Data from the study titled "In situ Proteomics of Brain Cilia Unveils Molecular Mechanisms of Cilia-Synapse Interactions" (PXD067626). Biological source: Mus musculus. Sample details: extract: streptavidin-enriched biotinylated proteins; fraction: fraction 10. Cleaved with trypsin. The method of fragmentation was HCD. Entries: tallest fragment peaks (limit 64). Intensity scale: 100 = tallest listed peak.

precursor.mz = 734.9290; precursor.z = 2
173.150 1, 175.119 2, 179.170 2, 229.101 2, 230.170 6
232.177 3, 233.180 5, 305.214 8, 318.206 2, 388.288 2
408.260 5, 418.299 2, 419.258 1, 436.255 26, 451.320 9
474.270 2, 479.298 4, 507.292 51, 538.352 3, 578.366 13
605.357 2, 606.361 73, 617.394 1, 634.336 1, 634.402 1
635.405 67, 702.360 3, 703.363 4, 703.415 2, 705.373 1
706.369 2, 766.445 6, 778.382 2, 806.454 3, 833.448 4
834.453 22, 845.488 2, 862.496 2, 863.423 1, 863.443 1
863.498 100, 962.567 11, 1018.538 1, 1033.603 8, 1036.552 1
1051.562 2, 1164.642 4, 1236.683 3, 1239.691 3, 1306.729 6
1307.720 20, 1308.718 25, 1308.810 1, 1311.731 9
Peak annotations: 451.320 y1, 538.352 y2, 635.405 y3, 766.445 y4, 863.498 y5, 962.567 y6, 1033.603 y7, 436.255 b1, 507.292 b2, 606.361 b3, 703.415 b4, 834.453 b5, 1018.538 b7, 617.394 y3-18, 845.488 y5-18, 408.260 a1, 479.298 a2, 578.366 a3, 806.454 a5, 229.101 int. PM, 305.214 intact tag
Possible peptides: {"(tmtpro)-MAVPMPSK(tmtpro)": "near certain"}
Calculated monoisotopic mass: 1467.8439 Da
Mass error: -0.3 ppm
Share of listed intensity explained: 77%
Bond coverage: 7 of 7